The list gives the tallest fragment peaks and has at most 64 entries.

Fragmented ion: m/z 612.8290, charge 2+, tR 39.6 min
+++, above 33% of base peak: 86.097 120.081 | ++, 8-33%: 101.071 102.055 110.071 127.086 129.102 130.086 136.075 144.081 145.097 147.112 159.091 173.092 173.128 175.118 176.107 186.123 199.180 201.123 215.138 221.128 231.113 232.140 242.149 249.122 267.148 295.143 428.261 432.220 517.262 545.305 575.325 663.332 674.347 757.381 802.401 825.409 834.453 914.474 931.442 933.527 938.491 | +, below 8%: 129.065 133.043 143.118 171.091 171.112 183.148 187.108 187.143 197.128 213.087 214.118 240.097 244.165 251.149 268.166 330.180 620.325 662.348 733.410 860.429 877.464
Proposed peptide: FTVTLETK[Carbamyl]DK
Assignment confidence: 35%
Next best: other (prob. 65%)
Precursor neutral mass: 1223.643 Da
Peak labels: 120.081 immonium F, 86.097 immonium L/I, 129.102 y1-H2O, 231.113 b2-H2O, 221.128 a2, 147.112 y1, 249.122 b2, 517.262 y4-NH3, 130.086 y1-NH3, 102.055 immonium E, 663.332 y5, 877.464 y7, 860.429 y7-NH3, 330.180 b3-H2O

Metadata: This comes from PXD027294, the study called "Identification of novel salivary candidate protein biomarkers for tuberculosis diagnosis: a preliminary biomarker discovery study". Species: Homo sapiens. The sample: material: saliva. Digestion enzyme: trypsin. The instrument was Q Exactive, and the fragmentation method was HCD.